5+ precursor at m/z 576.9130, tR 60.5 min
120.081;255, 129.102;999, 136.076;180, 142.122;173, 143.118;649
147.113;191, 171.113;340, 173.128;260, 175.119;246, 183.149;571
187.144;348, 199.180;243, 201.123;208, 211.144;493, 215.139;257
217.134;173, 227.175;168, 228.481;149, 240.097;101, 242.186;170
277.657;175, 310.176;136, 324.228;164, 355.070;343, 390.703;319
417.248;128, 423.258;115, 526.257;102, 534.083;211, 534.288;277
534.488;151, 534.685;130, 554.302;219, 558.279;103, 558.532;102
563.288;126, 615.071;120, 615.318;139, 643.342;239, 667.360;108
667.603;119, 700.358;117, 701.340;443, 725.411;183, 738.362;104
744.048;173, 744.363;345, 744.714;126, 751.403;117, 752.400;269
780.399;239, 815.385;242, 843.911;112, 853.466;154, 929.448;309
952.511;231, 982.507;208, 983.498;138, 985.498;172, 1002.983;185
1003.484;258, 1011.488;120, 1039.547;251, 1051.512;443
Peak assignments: 175.119 [y1 +R] | 417.248 [y3 +IE] | 554.302 [y4 +H] | 277.657 [y4++] | 780.399 [y6 +PE] | 390.703 [y6++] | 843.911 [y14++] | 929.448 [y16++ +GN] | 1002.983 [y17++ +F] | 1051.512 [y18++ +P] | 701.340 [y18+++] | 744.048 [y19+++ +K] | 215.139 [b2 +LT] | 187.144 [a2] | 324.228 [internal PLI] | 120.081 [F immonium] | 136.076 [Y immonium] | 1003.484 [y17++ M+1]
Sequences that fit:
1. LTPLILKPFGNSISRYNGEPEHIER (90%)
PTMs: none; Molecular formula: C130H206N36O38; Error: -0.3 ppm; Intensity explained: 30%; Cleavages seen: 10 of 24; Taxon: Homo sapiens; Neutral mass: 2879.529 Da; Residues whose order the peaks leave open: L1-T2, P3-L6, G10-N11, S12-E19, P20-E21, I23-E24

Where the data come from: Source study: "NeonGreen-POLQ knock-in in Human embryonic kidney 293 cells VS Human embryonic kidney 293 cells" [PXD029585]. The sample under study is from Homo sapiens. Conditions of this sample: strain: HEK-293T; material: nuclear extract; extract: mNeonGreen-Trap immunoprecipitation. Digestion was done with trypsin. Acquisition: HCD on Orbitrap Exploris 480.